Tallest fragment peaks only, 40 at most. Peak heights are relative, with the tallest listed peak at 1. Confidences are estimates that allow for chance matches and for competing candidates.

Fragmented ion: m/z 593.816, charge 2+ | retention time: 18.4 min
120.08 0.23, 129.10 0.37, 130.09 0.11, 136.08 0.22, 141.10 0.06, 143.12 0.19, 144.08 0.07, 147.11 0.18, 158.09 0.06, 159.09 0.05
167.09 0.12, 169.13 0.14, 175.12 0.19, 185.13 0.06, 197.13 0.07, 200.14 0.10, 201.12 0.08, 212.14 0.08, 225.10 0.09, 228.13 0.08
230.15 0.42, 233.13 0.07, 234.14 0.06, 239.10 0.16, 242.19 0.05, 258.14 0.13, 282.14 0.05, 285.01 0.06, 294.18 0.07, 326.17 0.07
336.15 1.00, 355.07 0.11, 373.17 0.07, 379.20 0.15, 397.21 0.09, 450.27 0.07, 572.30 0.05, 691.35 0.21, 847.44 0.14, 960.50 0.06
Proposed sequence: EPIGVVSVC[Propionamide]GR 35%; alternatively AVSKIGEHMSK 5%
Interpreted peaks for the leading candidate:
175.12  y1 +R
691.35  y6
847.44  y8 +GV
397.21  b4
158.09  y1-NH3
379.20  b4-H2O

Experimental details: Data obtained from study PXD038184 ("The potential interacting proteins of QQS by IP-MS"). The specimen is from Arabidopsis thaliana. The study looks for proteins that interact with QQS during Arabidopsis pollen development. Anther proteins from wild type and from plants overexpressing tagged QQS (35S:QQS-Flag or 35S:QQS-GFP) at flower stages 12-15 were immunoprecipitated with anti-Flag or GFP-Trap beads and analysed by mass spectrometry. Sample details: material: anthers; time: flower stage 12-15; extract: immunoprecipitate. Digestion enzyme: trypsin. Instrument = LTQ; fragmentation = HCD.